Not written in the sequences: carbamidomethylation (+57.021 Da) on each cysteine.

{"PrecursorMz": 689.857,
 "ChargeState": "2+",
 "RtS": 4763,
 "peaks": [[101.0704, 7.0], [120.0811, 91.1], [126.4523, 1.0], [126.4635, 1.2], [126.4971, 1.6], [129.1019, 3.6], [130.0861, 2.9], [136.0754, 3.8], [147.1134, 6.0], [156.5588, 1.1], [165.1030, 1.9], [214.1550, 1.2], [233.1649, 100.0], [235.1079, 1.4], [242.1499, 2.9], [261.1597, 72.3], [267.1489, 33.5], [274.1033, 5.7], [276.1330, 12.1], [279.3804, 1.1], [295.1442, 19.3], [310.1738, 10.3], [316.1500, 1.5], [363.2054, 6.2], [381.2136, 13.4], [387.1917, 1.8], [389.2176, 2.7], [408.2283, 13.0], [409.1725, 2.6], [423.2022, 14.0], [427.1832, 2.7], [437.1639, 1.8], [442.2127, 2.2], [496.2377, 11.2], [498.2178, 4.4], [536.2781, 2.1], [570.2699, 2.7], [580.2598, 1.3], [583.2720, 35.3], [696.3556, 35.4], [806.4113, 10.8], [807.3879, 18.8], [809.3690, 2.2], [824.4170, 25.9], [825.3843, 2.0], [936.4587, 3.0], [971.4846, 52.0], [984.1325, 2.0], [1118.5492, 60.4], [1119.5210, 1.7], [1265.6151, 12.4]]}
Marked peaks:
imm Q: 101.0704
imm F: 120.0811
y1-H2O+: 129.1019
y1-NH3+: 130.0861
imm Y: 136.0754
y1+: 147.1134
int. QI-CO: 214.1550
a2+: 233.1649
int. AY: 235.1079
int. QI: 242.1499
b2+: 261.1597
int. FF-CO: 267.1489
int. SDA: 274.1033
int. FQ: 276.1330
int. FF: 295.1442
y2+: 310.1738
int. ISD: 316.1500
y3-H2O+: 363.2054
y3+: 381.2136
int. FQI: 389.2176
b3+: 408.2283
int. FFQ: 423.2022
int. SDAY: 437.1639
int. FFF: 442.2127
y4+: 496.2377
int. FFFQ: 570.2699
y5+: 583.2720
y6+: 696.3556
y7-H2O+: 806.4113
y7-NH3+: 807.3879
y7+: 824.4170
y8+: 971.4846
y9+: 1118.5492
y10+: 1265.6151
Candidates: {"IFFFQISDAYK": 0.99}
Chemical formula: C69H95N13O17
Bond coverage: 10 of 10
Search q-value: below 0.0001
Order not fixed by the main ion series: none

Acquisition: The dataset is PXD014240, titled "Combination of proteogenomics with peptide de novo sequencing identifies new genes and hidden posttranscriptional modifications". Sample: Sordaria macrospora. Experimental condition: strain: R19027 (wild type); genotype: wild type; genome: PRJNA391581; material: mycelium; time: 7 days; medium: BMM liquid medium; method: trypsin digestion, pH 8. Protease: trypsin.